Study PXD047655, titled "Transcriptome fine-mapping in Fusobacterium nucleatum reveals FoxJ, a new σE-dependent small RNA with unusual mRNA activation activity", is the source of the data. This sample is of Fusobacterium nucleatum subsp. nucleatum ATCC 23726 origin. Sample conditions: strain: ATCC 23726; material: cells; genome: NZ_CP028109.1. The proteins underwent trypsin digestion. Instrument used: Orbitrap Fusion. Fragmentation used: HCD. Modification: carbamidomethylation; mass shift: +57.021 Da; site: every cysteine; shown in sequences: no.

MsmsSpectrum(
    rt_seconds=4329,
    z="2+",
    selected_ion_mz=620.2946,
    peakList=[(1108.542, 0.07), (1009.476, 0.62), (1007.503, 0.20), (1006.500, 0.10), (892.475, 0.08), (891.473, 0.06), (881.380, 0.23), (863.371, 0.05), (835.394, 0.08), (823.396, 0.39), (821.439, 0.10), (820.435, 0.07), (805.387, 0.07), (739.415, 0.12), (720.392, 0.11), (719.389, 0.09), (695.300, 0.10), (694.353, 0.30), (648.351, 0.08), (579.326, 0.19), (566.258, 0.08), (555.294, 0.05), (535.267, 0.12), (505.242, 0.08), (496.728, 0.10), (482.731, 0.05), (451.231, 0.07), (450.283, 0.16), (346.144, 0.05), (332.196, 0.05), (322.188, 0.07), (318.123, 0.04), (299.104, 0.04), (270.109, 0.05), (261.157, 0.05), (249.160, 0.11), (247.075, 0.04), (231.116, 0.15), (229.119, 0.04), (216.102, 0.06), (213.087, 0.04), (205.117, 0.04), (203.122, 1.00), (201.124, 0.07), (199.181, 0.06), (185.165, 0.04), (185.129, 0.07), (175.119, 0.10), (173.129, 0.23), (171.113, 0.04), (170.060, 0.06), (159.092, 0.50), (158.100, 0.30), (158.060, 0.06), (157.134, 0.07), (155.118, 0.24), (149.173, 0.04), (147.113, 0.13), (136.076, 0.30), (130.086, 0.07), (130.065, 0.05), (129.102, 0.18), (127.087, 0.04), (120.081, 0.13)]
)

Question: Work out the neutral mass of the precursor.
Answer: By the relation M = (m/z − 1.00728) × 2, M is 1238.575 Da.

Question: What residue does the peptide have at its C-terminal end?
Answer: K, lysine.

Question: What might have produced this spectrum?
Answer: MVWEDEFRK
Est. probability: 0.99

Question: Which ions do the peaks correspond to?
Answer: immonium F (120.081), y1-H2O (129.102), y1-NH3 (130.086), y1 (147.113), immonium W (159.092), a2 (203.122), b2 (231.116), y3 (450.283), y7-NH3++ (496.728), y7++ (505.242), y4 (579.326), y5 (694.353), y6-H2O (805.387), y6 (823.396), y7 (1009.476), y8 (1108.542)